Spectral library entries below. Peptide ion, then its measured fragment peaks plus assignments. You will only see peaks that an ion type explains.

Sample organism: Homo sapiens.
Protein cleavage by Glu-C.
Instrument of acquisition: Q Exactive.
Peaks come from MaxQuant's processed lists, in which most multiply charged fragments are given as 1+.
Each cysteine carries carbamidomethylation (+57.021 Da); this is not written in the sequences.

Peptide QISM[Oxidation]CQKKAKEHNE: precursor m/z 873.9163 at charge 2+
• mz:214.156 y:0.450 assignment:a2
• mz:242.150 y:0.110 assignment:b2
• mz:262.104 y:0.130 assignment:y2
• mz:399.163 y:0.700 assignment:y3
• mz:510.192 y:0.094 assignment:y4-H2O
• mz:528.206 y:0.184 assignment:y4
• mz:656.303 y:0.265 assignment:y5
• mz:727.340 y:0.332 assignment:y6
• mz:855.433 y:0.218 assignment:y7
• mz:983.528 y:0.131 assignment:y8
• mz:1271.617 y:0.167 assignment:y10
• mz:1421.729 y:0.110 assignment:b12-CH4SO
• mz:1441.691 y:0.577 assignment:y12-CH4SO
• mz:1468.712 y:0.381 assignment:b12-NH3
• mz:1505.691 y:0.404 assignment:y12
• mz:1535.771 y:0.197 assignment:b13-CH4SO
• mz:1600.767 y:0.168 assignment:y13-H2O
• mz:1618.782 y:0.149 assignment:y13
• mz:1746.828 y:1.000 assignment:precursor
Confidence: 0.99

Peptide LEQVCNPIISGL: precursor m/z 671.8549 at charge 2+
• mz:101.071 y:0.234 assignment:imm(Q)
• mz:102.055 y:0.080 assignment:imm(E)
• mz:117.066 y:0.137 assignment:int. SG-CO
• mz:132.102 y:1.000 assignment:y1
• mz:145.061 y:0.621 assignment:int. SG
• mz:171.112 y:0.065 assignment:y2-H2O
• mz:173.128 y:0.134 assignment:int. IS-CO
• mz:183.113 y:0.067 assignment:int. IS-H2O
• mz:183.149 y:0.332 assignment:int. PI-CO
• mz:189.123 y:0.893 assignment:y2
• mz:200.139 y:0.069 assignment:int. QV-CO
• mz:201.123 y:0.348 assignment:int. IS
• mz:211.144 y:0.252 assignment:int. PI
• mz:215.139 y:0.219 assignment:a2
• mz:228.134 y:0.083 assignment:int. QV
• mz:243.134 y:0.226 assignment:b2
• mz:258.145 y:0.161 assignment:y3-H2O
• mz:275.080 y:0.198 assignment:int. CN
• mz:276.155 y:0.834 assignment:y3
• mz:324.227 y:0.177 assignment:int. PII
• mz:325.187 y:0.134 assignment:int. NPI
• mz:371.192 y:0.458 assignment:b3
• mz:374.150 y:0.093 assignment:int. VCN
• mz:388.165 y:0.091 assignment:int. QVC
• mz:389.239 y:0.182 assignment:y4
• mz:411.259 y:0.066 assignment:int. PIIS
• mz:470.261 y:0.229 assignment:b4
• mz:485.217 y:0.126 assignment:int. CNPI
• mz:502.206 y:0.060 assignment:int. QVCN
• mz:599.375 y:0.205 assignment:y6
• mz:630.291 y:0.104 assignment:b5
• mz:727.305 y:0.180 assignment:b6-NH3
• mz:744.334 y:0.911 assignment:b6
• mz:824.359 y:0.076 assignment:b7-NH3
• mz:841.387 y:0.308 assignment:b7
• mz:926.474 y:0.157 assignment:a8
• mz:937.446 y:0.060 assignment:b8-NH3
• mz:954.470 y:0.204 assignment:b8
Confidence: 0.99

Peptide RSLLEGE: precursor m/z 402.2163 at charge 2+
• mz:60.045 y:0.059 assignment:imm(S)
• mz:84.045 y:0.231 assignment:imm(E-H2O)
• mz:86.097 y:0.796 assignment:imm(L/I)
• mz:102.055 y:0.712 assignment:imm(E)
• mz:130.050 y:0.631 assignment:y1-H2O
• mz:148.060 y:0.934 assignment:y1
• mz:173.129 y:0.034 assignment:int. SL-CO
• mz:187.071 y:0.489 assignment:y2-H2O
• mz:201.123 y:0.051 assignment:int. SL
• mz:205.082 y:1.000 assignment:y2
• mz:316.114 y:0.043 assignment:y3-H2O
• mz:329.229 y:0.058 assignment:a3
• mz:334.124 y:0.025 assignment:y3
• mz:357.224 y:0.483 assignment:b3
• mz:442.313 y:0.359 assignment:a4
• mz:470.308 y:0.890 assignment:b4
• mz:571.356 y:0.424 assignment:a5
• mz:599.350 y:0.836 assignment:b5
• mz:628.374 y:0.046 assignment:a6
• mz:638.362 y:0.036 assignment:b6-H2O
• mz:656.371 y:0.265 assignment:b6
Confidence: 0.95